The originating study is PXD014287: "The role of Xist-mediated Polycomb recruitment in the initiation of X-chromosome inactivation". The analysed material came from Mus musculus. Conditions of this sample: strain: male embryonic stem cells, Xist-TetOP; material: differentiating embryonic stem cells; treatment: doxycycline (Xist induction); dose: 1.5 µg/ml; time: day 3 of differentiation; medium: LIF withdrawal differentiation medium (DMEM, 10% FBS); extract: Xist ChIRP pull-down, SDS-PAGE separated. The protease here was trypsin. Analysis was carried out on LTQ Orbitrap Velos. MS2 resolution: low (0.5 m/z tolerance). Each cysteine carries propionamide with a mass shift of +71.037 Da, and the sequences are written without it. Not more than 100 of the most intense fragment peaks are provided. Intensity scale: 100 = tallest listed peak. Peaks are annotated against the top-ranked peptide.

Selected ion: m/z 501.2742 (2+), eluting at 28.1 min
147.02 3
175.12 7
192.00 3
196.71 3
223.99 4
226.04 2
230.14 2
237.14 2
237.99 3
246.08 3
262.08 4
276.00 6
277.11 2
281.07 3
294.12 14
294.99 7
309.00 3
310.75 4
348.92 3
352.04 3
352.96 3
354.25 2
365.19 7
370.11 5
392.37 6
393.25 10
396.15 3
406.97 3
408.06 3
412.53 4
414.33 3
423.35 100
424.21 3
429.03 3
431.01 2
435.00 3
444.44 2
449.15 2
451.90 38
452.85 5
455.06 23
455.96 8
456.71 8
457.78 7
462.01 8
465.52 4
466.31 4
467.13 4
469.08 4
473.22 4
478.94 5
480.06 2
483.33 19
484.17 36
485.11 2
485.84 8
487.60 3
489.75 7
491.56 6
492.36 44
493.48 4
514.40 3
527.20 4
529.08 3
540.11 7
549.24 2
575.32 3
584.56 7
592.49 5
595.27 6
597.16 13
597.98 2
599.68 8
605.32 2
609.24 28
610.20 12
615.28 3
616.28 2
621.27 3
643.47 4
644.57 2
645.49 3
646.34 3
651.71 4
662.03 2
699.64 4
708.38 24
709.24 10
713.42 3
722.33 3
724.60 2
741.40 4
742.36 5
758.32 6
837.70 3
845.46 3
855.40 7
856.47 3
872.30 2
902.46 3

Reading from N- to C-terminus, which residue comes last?
Lysine, K.

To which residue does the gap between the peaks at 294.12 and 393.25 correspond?
Gap of 99.13 observed, consistent with residue mass 99.07 for valine (V).

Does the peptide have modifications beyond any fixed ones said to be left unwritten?
No.

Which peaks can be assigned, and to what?
147.02,y1
262.08,y2
294.12,b3
393.25,b4
423.35,y7 2+
451.90,y8 2+
492.36,p-H2O 2+
609.24,y5
610.20,y5 13C
708.38,y6
709.24,y6 13C
722.33,b7-H2O
845.46,y7
855.40,b8
856.47,b8 13C
902.46,y8

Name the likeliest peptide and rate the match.
VGHVFSLDK
Confidence: 0.99

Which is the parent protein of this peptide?
Protein virilizer homolog (Virma, A2AIV2), residues 811 to 819.

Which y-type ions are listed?
y1, y2, y5, y6, y7 and y8.